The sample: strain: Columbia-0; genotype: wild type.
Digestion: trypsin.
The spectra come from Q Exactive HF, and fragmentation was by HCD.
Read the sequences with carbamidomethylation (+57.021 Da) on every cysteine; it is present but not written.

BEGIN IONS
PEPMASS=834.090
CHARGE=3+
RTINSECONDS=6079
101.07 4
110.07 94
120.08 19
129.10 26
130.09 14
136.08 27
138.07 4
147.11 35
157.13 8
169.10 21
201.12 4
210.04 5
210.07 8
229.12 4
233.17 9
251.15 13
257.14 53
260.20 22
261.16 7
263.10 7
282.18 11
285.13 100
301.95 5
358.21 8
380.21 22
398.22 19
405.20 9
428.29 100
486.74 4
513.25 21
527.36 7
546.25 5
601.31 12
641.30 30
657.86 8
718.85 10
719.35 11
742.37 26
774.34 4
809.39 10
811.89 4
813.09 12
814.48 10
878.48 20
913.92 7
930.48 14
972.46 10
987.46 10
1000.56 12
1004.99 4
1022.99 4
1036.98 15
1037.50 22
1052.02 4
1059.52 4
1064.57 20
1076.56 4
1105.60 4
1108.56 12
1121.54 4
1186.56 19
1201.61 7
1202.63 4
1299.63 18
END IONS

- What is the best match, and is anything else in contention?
  HFIDQPAYVDLHWGM(+15.99)FVPAIK
Match confidence: confident
Could also be: none close

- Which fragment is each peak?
  101.07 = immonium Q | 110.07 = immonium H | 120.08 = immonium F | 129.10 = y1-H2O | 130.09 = y1-NH3 | 136.08 = immonium Y | 147.11 = y1 | 169.10 = internal PA | 201.12 = internal ID-CO | 229.12 = internal ID | 233.17 = internal FI-CO | 251.15 = internal LH | 257.14 = a2 | 260.20 = y2 | 261.16 = internal FI | 282.18 = internal PAI | 285.13 = b2 | 380.21 = b3-H2O | 398.22 = b3 | 405.20 = b7^2 | 428.29 = y4 | 486.74 = b8^2 | 513.25 = b4 | 527.36 = y5 | 601.31 = y10^2 | 641.30 = b5 | 657.86 = y11^2 | 718.85 = b12^2 | 719.35 = b12^2 isotope | 809.39 = b7 | 811.89 = b13^2 | 814.48 = y8-CH4SO | 878.48 = y8 | 913.92 = b15^2 | 930.48 = y16^2 | 972.46 = b8 | 987.46 = b16^2 | 1000.56 = y9-CH4SO | 1036.98 = b17^2 | 1052.02 = y18^2 | 1064.57 = y9 | 1076.56 = y19-CH4SO^2 | 1108.56 = y19^2 | 1186.56 = b10 | 1201.61 = y10 | 1299.63 = b11

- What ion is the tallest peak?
  The peak at m/z 428.29 is assigned to y4, which represents the last 4 residues (PAIK), charge 1+.

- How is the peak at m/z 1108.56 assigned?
  The ion y19^2 gives the peak at m/z 1108.56; it corresponds to the last 19 residues (IDQPAYVDLHWGMFVPAIK), charge 2+.

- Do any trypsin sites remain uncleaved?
  None present.

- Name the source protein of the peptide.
  Peroxisomal acyl-coenzyme A oxidase 1 (ACX1, O65202), residues 91 to 111 (other genes whose proteins hold it: 4).